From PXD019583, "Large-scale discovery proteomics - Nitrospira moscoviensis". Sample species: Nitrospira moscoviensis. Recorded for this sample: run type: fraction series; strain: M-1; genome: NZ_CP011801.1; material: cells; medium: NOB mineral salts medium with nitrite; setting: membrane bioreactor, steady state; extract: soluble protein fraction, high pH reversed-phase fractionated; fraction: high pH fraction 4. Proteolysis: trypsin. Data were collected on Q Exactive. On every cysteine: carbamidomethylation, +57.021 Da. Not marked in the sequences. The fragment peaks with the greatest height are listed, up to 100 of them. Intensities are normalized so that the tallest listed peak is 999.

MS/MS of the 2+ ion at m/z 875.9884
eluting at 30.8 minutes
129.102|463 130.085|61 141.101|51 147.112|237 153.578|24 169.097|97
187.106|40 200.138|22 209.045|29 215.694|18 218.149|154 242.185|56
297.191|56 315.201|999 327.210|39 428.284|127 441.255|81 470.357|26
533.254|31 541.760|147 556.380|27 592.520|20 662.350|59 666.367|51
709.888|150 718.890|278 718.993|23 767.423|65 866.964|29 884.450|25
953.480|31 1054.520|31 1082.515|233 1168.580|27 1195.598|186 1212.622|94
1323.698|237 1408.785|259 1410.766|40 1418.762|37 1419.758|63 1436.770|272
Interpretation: IGRNPQTGEEIKIPAK - very high
Calculated mass: 1749.9737 Da
Precursor error: -6.6 ppm
Intensity explained: 92%
Backbone bonds with an ion: 11 of 15
Source protein: Viral histone-like protein (hupB, A0A0K2GIF8)
Species: Nitrospira moscoviensis
Measured neutral mass: 1749.962 Da
Residues whose order the peaks leave open: I1-R3, P5-Q6, G8-E9
Labelled peaks:
147.112  y_1+
218.149  y_2+
315.201  y_3+
428.284  y_4+
556.380  y_5+
327.210  b_3+
441.255  b_4+
666.367  b_6+
767.423  b_7+
953.480  b_9+
1082.515  b_10+
541.760  b_10++
1195.598  b_11+
1323.698  b_12+
662.350  b_12++
1436.770  b_13+
718.890  b_13++
129.102  y_1-H2O+
130.085  y_1-NH3+
200.138  y_2-H2O+
297.191  y_3-H2O+
533.254  b_10-NH3++
1418.762  b_13-H2O+
1419.758  b_13-NH3+
709.888  b_13-H2O++
1054.520  a_10+
1408.785  a_13+
141.101  PA-CO internal
169.097  PA internal
242.185  IK internal